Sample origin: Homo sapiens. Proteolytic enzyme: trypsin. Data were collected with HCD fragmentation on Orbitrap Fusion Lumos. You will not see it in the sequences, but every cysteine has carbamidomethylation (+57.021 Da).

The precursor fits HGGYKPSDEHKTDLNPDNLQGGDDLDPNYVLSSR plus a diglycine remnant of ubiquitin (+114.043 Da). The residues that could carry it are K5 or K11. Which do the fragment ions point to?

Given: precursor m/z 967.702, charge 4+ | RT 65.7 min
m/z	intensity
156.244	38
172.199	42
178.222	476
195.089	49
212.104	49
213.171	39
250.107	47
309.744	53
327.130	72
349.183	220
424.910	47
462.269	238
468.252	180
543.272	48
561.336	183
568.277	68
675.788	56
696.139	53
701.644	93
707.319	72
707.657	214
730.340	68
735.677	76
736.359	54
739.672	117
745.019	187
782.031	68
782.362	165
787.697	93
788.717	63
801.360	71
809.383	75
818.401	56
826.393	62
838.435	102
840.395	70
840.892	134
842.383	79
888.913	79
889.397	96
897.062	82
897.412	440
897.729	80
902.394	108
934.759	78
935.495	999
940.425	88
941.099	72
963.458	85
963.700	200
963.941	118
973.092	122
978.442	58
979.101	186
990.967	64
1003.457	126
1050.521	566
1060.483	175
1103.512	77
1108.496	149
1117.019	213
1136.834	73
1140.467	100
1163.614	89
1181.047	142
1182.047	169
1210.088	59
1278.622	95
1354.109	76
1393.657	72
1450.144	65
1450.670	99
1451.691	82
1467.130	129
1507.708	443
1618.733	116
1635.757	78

The position is K11, as in HGGYKPSDEHK[+114.0429]TDLNPDNLQGGDDLDPNYVLSSR. When tested against b5 at 543.272 and b8 at 842.383, the placement at K11 holds and the placement at K5 does not.

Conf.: 98%
Ion assignments: {"195.089": "b2", "212.104": "int(NP)", "327.130": "int(NPD)", "349.183": "y3", "462.269": "y4", "468.252": "y8++", "543.272": "b5", "561.336": "y5", "568.277": "int(PDNLQ)", "707.319": "b18+++", "745.019": "b19+++", "787.697": "b20+++", "809.383": "y15-H2O++", "838.435": "y7", "840.395": "b14++", "840.892": "b14++ 13C", "842.383": "b8", "888.913": "b15-NH3++", "897.412": "b15++", "902.394": "b24+++", "935.495": "y8", "963.458": "p-NH3++++", "978.442": "b26+++", "1003.457": "b17++", "1050.521": "y9", "1060.483": "b18++", "1108.496": "b10", "1117.019": "b19++", "1163.614": "y10", "1181.047": "b20++", "1278.622": "y11", "1393.657": "y12", "1450.670": "y13", "1451.691": "b12", "1467.130": "b26++", "1507.708": "y14", "1618.733": "y15-NH3", "1635.757": "y15"}